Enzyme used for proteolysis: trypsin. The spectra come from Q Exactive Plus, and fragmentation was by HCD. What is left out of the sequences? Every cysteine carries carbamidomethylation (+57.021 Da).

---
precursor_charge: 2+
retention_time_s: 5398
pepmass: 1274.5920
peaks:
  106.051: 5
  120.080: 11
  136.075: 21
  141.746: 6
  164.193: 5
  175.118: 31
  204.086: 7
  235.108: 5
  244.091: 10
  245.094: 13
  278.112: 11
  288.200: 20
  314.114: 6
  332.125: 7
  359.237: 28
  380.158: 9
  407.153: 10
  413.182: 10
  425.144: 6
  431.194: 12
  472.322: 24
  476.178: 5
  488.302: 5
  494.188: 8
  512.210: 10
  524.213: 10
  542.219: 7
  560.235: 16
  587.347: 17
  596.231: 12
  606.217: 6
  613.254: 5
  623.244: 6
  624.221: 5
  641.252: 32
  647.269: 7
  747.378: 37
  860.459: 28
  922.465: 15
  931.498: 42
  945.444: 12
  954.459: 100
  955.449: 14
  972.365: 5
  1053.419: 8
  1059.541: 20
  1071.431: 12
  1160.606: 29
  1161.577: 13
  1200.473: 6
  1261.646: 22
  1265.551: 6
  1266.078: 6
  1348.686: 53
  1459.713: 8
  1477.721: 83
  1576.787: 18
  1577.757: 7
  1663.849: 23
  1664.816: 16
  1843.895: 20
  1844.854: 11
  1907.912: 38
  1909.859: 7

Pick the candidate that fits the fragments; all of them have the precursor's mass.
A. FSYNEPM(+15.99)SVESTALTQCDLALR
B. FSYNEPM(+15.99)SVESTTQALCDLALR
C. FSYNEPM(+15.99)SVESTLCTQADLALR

Choice B, FSYNEPM(+15.99)SVESTTQALCDLALR.

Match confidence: 0.99
Ion assignments:
mz,ion
120.080,immonium F
136.075,immonium Y
175.118,y(1)
235.108,b(2)
244.091,int NE
245.094,int PM(+15.99)
278.112,int YN
288.200,y(2)
314.114,int PM(+15.99)S-H2O
332.125,int PM(+15.99)S
359.237,y(3)
380.158,b(3)-H2O
407.153,int YNE
431.194,int PM(+15.99)SV
472.322,y(4)
494.188,int SYNE
512.210,b(4)
560.235,int PM(+15.99)SVE
587.347,y(5)
613.254,a(5)
623.244,b(5)-H2O
624.221,b(5)-NH3
641.252,b(5)
647.269,int PM(+15.99)SVES
747.378,y(6)
860.459,y(7)
931.498,y(8)
945.444,y(17)-H2O++
954.459,y(17)++
972.365,b(8)
1053.419,b(9)-H2O
1059.541,y(9)
1071.431,b(9)
1160.606,y(10)
1200.473,b(10)
1261.646,y(11)
1266.078,precursor-NH3++
1348.686,y(12)
1459.713,y(13)-H2O
1477.721,y(13)
1576.787,y(14)
1907.912,y(17)